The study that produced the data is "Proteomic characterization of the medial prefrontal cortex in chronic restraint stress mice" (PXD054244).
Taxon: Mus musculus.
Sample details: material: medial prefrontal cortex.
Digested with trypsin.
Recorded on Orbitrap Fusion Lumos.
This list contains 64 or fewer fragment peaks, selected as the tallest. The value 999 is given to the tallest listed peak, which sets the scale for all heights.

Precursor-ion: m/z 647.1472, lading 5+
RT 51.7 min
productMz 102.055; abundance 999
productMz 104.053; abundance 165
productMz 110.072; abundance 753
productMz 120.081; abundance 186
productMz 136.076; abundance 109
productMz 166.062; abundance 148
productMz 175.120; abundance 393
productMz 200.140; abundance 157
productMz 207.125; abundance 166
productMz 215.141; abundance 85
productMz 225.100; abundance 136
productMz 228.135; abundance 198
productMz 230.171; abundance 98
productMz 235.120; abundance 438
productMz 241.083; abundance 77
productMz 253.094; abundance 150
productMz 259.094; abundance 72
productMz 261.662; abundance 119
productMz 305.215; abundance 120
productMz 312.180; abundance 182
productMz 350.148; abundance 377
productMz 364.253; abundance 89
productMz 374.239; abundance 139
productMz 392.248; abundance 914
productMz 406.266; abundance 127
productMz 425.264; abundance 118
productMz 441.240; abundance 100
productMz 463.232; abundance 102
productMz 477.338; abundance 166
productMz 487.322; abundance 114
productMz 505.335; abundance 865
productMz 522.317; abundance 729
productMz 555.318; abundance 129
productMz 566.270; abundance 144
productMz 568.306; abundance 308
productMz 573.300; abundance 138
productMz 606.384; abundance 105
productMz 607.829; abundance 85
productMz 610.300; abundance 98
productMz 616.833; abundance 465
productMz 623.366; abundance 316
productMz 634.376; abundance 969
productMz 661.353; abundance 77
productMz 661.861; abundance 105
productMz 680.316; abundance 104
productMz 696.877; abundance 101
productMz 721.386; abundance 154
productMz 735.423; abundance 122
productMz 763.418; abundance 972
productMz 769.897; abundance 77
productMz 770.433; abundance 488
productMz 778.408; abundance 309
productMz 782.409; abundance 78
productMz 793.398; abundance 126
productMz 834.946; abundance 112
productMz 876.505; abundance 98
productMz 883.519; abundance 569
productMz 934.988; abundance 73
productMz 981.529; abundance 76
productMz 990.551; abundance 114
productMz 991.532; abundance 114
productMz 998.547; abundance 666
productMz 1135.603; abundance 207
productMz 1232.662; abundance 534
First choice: [+304.2071]-SLEELNLSHNNLMSLPHDLFTPLHR [confident]
Modified residues: a TMTpro tag on the N-terminus | Molecular formula: C137[13C]7H228N38[15N]2O42S | Theoretical neutral mass: 3230.6831 Da | Matched intensity: 90% | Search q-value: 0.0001 | Residues whose order the peaks leave open: L7-N10, M13-L15
Annotated peaks: 175.120: y1 +R, 312.180: y2 +H, 425.264: y3 +L, 522.317: y4 +P, 261.662: y4++, 623.366: y5 +T, 770.433: y6 +F, 883.519: y7 +L, 998.547: y8 +D, 1135.603: y9 +H, 568.306: y9++, 1232.662: y10 +P, 616.833: y10++, 782.409: y13++ +MSL, 392.248: b1 +[+304.2071]-S, 505.335: b2 +L, 634.376: b3 +E, 763.418: b4 +E, 876.505: b5 +L, 990.551: b6 +N, 721.386: b10++, 778.408: b11++ +N, 834.946: b12++ +L, 981.529: y8-NH3, 607.829: y10-H2O++, 487.322: b2-H2O, 769.897: b11-NH3++, 934.988: b14-H2O++, 991.532: b15-H2O++, 364.253: a1, 477.338: a2, 606.384: a3, 735.423: a4, 200.140: internal LN-CO, 207.125: internal PH-CO, 225.100: internal SH, 228.135: internal LN, 235.120: internal PH, 241.083: internal EE-H2O, 253.094: internal HD, 259.094: internal EE, 350.148: internal PHD, 463.232: internal LPHD, 610.300: internal PHDLF, 102.055: E immonium, 104.053: M immonium, 110.072: H immonium, 120.081: F immonium, 305.215: whole tag